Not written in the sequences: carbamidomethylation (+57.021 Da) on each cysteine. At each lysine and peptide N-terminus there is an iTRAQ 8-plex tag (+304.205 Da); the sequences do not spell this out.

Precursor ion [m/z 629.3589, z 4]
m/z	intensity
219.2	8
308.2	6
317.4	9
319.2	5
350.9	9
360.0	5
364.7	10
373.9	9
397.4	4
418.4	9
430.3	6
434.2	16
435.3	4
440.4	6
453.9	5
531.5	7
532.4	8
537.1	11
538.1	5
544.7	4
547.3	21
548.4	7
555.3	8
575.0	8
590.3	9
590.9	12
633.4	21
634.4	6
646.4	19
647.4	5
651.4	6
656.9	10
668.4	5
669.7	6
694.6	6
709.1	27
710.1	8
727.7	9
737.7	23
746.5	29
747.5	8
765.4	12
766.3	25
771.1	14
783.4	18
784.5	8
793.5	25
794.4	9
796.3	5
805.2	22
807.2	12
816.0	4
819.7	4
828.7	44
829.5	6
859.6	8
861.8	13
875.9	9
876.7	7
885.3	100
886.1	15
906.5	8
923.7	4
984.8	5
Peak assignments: y(3) +SGR at 319.2 | y(4) +D at 434.2 | y(5) +L at 547.3 | y(6) +V at 646.4 | y(7) +M[+15.9949] at 793.5 | y(7)++ at 397.4 | y(8) +I at 906.5 | y(8)++ at 453.9 | y(10)++ +DK at 727.7 | y(11)++ +S at 771.1 | y(12)++ +D at 828.7 | y(13)++ +I at 885.3 | b(1) +L at 418.4 | b(2) +N at 532.4 | b(3) +T at 633.4 | b(3)++ at 317.4 | b(4) +I at 746.5 | b(5) +I at 859.6 | b(9)++ at 805.2 | b(10)++ +I at 861.8 | b(12)++ +M[+15.9949]V at 984.8 | y(4) isotope at 435.3 | y(5) isotope at 548.4 | b(3) isotope at 634.4 | y(6) isotope at 647.4 | b(4) isotope at 747.5 | y(7) isotope at 794.4
Proposed sequence: LNTIIDSDKIM[+15.9949]VLDSGR
Assignment confidence: 0.99
Mods: oxidation on M11
Explained intensity: 56%
Backbone bonds with an ion: 13 of 16
Observed mass: 2513.406 Da
Order taken from the database: D8-K9, S15-R17

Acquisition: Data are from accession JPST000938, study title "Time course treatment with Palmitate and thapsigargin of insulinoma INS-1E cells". The sample material stems from Rattus rattus. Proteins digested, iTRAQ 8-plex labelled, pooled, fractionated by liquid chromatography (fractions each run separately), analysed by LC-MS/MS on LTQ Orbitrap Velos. The sample: material: INS-1E insulinoma cells; strain: INS-1E. Protease used: trypsin. These are CID spectra acquired on LTQ Orbitrap Velos. Fragment m/z values are accurate only to about 0.5.